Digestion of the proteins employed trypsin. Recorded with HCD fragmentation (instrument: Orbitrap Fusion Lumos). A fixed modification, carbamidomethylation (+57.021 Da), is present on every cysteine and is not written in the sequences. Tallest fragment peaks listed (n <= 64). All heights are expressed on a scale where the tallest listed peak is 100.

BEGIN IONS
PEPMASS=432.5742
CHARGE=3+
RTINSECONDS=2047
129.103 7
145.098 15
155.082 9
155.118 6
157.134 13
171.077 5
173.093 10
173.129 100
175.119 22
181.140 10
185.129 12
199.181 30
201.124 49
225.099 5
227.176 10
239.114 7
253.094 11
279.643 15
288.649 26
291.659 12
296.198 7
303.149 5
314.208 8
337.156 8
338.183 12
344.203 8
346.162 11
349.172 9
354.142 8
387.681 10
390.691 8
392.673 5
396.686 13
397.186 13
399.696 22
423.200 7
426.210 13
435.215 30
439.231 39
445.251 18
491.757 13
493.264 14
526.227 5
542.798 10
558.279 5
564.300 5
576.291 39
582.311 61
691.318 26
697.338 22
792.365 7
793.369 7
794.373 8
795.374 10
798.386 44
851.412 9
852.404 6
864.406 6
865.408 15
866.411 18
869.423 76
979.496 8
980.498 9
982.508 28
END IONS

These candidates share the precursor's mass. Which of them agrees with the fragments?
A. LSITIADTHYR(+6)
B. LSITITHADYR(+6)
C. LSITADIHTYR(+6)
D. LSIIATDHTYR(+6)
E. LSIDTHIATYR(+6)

Answer: D

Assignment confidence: confident, 99%
What each peak is:
* 145.098 = int(AT-CO)
* 155.082 = int(AT-H2O)
* 157.134 = int(IA-CO)
* 173.093 = int(AT)
* 173.129 = a2
* 181.140 = y1
* 185.129 = int(IA)
* 199.181 = int(II-CO)
* 201.124 = b2
* 225.099 = int(DH-CO)
* 227.176 = int(II)
* 239.114 = int(HT)
* 253.094 = int(DH)
* 291.659 = y4++
* 296.198 = b3-H2O
* 314.208 = b3
* 344.203 = y2
* 349.172 = y5++
* 354.142 = int(TDH)
* 390.691 = y6-H2O++
* 399.696 = y6++
* 426.210 = y7-H2O++
* 435.215 = y7++
* 445.251 = y3
* 491.757 = y8++
* 564.300 = y4-H2O
* 582.311 = y4
* 697.338 = y5
* 798.386 = y6
* 851.412 = y7-H2O
* 852.404 = y7-NH3
* 869.423 = y7
* 982.508 = y8